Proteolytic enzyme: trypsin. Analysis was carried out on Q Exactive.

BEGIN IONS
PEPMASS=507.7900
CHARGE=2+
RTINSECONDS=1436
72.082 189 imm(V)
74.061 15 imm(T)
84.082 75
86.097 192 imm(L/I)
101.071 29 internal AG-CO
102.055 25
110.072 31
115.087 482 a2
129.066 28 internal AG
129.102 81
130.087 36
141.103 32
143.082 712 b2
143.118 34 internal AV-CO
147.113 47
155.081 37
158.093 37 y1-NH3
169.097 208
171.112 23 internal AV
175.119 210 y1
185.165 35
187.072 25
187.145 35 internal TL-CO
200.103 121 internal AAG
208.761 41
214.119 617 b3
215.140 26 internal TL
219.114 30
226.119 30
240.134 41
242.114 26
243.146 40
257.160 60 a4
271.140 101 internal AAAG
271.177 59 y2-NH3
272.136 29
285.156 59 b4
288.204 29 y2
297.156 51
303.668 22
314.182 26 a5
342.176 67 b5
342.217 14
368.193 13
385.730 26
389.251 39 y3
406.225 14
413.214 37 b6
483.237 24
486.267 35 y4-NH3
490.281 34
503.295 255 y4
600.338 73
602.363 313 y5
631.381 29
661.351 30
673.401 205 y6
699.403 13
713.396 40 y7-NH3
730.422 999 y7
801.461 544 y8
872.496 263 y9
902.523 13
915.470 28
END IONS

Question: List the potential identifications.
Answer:
#1 AAAAGAVNTLR [99%]

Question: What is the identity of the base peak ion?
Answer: m/z 730.422 is y7: the last 7 residues (GAVNTLR), charge 1+.

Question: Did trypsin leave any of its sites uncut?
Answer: Zero missed sites.

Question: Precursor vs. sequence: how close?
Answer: Calculation gives m/z 507.7882, hence an error of +3.6 ppm.

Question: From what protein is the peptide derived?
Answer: Shikimate dehydrogenase (NADP(+)) (aroE, A0AAQ0F9R0, Burkholderia cepacia), residues 88 to 98; it is shared, with other genes numbering 1.